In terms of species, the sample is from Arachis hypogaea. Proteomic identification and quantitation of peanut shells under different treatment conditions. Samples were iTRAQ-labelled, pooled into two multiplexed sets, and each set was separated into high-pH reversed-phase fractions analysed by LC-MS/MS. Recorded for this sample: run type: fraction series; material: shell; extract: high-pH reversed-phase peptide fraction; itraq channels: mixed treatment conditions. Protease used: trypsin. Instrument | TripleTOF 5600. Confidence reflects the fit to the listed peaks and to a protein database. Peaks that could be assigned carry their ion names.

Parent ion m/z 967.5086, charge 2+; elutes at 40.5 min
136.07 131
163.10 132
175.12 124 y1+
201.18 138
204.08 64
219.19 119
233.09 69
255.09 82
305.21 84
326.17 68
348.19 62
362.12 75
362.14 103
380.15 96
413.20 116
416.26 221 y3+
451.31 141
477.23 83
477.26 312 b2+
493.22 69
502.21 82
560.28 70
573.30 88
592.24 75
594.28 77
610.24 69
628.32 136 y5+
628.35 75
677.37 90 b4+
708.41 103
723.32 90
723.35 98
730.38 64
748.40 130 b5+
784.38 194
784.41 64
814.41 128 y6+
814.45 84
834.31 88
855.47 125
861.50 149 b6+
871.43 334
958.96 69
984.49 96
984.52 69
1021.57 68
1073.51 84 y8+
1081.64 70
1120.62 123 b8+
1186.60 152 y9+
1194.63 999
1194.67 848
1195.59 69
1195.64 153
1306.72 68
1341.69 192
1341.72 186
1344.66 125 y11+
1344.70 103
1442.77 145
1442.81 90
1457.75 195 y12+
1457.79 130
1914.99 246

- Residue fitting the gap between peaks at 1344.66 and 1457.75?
  The match is leucine or isoleucine (L/I): gap 113.09, residue mass 113.08.

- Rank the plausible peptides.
  [iTRAQ8plex]-GDLSALC[Carbamidomethyl]VWPDQIR (99%)

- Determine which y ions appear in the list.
  y1, y3, y5, y6, y8, y9, y11 and y12.

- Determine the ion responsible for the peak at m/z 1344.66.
  Ion: y11+. m/z: 1344.66. Corresponds to the last 11 residues (SALCVWPDQIR), charge 1+.

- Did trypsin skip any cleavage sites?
  No missed sites.

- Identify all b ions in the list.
  b2, b4, b5, b6 and b8.